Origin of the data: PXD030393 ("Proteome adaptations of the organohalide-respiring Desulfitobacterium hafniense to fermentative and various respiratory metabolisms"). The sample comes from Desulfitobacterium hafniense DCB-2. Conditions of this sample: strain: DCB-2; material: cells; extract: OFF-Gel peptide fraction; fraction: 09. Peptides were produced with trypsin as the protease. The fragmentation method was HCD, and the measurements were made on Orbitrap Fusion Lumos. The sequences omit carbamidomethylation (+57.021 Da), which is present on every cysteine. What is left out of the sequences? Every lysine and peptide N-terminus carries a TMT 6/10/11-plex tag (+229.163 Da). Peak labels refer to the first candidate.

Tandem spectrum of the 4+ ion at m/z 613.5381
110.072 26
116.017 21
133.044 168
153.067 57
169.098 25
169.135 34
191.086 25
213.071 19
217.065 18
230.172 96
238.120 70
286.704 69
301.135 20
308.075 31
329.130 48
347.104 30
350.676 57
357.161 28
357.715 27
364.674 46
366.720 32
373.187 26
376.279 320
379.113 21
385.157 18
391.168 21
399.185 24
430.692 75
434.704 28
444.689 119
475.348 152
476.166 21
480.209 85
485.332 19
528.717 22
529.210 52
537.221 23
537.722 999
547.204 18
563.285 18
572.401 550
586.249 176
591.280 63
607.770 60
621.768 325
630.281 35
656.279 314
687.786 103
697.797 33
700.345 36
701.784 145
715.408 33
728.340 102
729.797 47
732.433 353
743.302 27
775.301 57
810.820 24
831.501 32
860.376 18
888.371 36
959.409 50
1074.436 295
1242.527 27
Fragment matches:
immonium H	110.072
immonium C(cam)	133.044
PA internal	169.098
intact tag	230.172
y3²⁺	286.704
CM(+15.99) internal	308.075
PAC internal	329.130
CAD internal	347.104
VCP internal	357.161
b4²⁺	364.674
y4²⁺	366.720
y1	376.279
ACM(+15.99) internal	379.113
b5²⁺	444.689
y2	475.348
PACM(+15.99) internal	476.166
b6²⁺	480.209
b7-H2O²⁺	528.717
b7-NH3²⁺	529.210
b7²⁺	537.722
PACM(+15.99)A internal	547.204
a3	563.285
y3	572.401
b8²⁺	586.249
b3	591.280
b9²⁺	621.768
a4	700.345
b10²⁺	701.784
y4-NH3	715.408
b4	728.340
y4	732.433
b11²⁺	775.301
b12²⁺	810.820
y5	831.501
a5	860.376
b5	888.371
b6	959.409
b7	1074.436
b9	1242.527
Sequence: SCNHCADPACM(+15.99)AVCPVK [confident]
Modified residues: oxidation on M11 | Monoisotopic mass: 2450.1039 Da | Precursor error: +7.9 ppm | Matched intensity: 80% | Protein: 4Fe-4S ferredoxin iron-sulfur binding domain protein (Dhaf_3360, B8G2M8) | Protein positions: 100-116 | Neutral mass: 2450.123 Da | Residues the ladder does not order: S1-N3